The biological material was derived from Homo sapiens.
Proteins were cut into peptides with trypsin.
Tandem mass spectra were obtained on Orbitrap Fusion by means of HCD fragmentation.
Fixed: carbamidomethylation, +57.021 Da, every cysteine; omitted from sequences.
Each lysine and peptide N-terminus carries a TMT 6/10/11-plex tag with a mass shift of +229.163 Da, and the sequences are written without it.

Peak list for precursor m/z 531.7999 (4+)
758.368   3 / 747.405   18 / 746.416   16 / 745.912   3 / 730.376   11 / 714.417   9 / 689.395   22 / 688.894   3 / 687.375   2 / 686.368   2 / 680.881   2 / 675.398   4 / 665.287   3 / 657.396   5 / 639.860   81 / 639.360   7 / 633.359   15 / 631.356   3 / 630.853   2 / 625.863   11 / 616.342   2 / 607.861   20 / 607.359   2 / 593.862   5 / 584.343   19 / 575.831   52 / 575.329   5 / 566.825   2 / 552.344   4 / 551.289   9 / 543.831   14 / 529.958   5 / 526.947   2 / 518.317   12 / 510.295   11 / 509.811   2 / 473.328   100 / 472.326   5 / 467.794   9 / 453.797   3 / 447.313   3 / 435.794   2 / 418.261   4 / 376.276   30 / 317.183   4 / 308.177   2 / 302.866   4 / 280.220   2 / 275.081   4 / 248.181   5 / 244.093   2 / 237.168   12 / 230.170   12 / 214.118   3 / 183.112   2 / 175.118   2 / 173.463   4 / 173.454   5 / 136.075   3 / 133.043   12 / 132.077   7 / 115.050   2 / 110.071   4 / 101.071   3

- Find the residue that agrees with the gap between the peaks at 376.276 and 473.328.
  Here the gap is 97.052, a match for proline (P) with its residue mass of 97.053.

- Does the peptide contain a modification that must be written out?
  Yes - oxidation on M2.

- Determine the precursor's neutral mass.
  The value is 2123.170 Da, the product of (m/z − 1.00728) and 4.

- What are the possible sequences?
    KM(+15.99)TVTDQVNCPK, 0.99

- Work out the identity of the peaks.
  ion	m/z
y2	473.328
b7²⁺	639.860
b6²⁺	575.831
y1	376.276
b8²⁺	689.395
y4	747.405
b9²⁺	746.416
y3	633.359
whole tag	230.170
imm. C(cam)	133.043
y2²⁺	237.168
b5²⁺	518.317
y4-NH3	730.376
b4²⁺	467.794
y3²⁺	317.183
internal NC	275.081
b3²⁺	418.261
b7-H2O²⁺ isotope	631.356
internal VN	214.118
imm. Q	101.071
b7-H2O²⁺	630.853
internal DQ	244.093
b8-NH3²⁺	680.881
b6-H2O²⁺	566.825

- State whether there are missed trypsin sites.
  1, C-terminal to K1.

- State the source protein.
  Apolipoprotein D (APOD, P05090), residues 176 to 187.